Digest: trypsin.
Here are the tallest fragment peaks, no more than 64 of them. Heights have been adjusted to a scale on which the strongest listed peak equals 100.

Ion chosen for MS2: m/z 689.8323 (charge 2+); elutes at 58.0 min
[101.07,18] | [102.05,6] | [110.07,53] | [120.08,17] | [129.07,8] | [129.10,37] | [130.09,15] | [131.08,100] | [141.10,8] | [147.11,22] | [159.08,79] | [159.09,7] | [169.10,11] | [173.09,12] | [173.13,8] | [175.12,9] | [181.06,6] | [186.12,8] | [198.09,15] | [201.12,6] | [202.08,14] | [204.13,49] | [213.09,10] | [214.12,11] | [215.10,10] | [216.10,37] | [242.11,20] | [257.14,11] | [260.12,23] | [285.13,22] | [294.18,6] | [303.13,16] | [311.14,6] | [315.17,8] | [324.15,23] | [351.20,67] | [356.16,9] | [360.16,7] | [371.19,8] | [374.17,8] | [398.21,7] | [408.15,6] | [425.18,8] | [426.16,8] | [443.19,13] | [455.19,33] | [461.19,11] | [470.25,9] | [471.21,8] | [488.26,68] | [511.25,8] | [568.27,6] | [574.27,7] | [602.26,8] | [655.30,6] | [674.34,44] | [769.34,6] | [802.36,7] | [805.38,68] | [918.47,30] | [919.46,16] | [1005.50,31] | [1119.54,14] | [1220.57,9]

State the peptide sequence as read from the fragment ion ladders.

The precursor m/z of 689.8323 at charge 2+ translates to a neutral mass of 1377.650 Da.

y-ion ladder, read starting at the C-terminus, from H2O plus a proton (19.018):
y1 147.11: +128.09 = K
y2 204.13: +57.02 = G
y3 351.20: +147.07 = F
y4 488.26: +137.06 = H
y5 674.34: +186.08 = W
y6 805.38: +131.04 = M
y7 918.47: +113.09 = L/I
y8 1005.50: +87.03 = S
y9 1119.54: +114.04 = N
How far from the last y ion to MH+? 259.12 = a gap that fits C(+57.02) + V, or K + M, or M + Q (order open)

Take a proton (1.007) as the start and read the b series from the N-terminus:
b2 159.08: +158.07 = a gap that fits A + S, or G + T (order open)
b3 260.12: +101.04 = T
b4 374.17: +114.05 = N
b5 461.19: +87.02 = S

What the steps support is {158.07}TNSLMWHFGK; they leave the rest open. Mass does not tell L from I, so L stands for either.

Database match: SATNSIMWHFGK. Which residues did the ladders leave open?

158.07 = SA (calculated 158.069)
The whole peptide comes to 1377.650 Da, against 1377.650 measured.

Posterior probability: 99%
Assignments: Imm-H (110.07); Imm-F (120.08); y(1)-18 (129.10); y(1)-17 (130.09); a(2) (131.08); y(1) (147.11); b(2) (159.08); Imm-W (159.09); int(AT) (173.09); int(SI-28) (173.13); y(2)-18 (186.12); int(TN-18) (198.09); int(SI) (201.12); int(NS) (202.08); y(2) (204.13); int(TN) (216.10); b(3)-18 (242.11); int(HF-28) (257.14); b(3) (260.12); int(HF) (285.13); int(TNS) (303.13); int(NSI) (315.17); int(WH) (324.15); y(3) (351.20); b(4)-18 (356.16); b(4) (374.17); b(5)-18 (443.19); int(MWH) (455.19); b(5) (461.19); y(4)-18 (470.25); int(WHF) (471.21); y(4) (488.26); int(IMWH) (568.27); y(5) (674.34); y(6) (805.38); y(7) (918.47); y(8) (1005.50); y(9) (1119.54)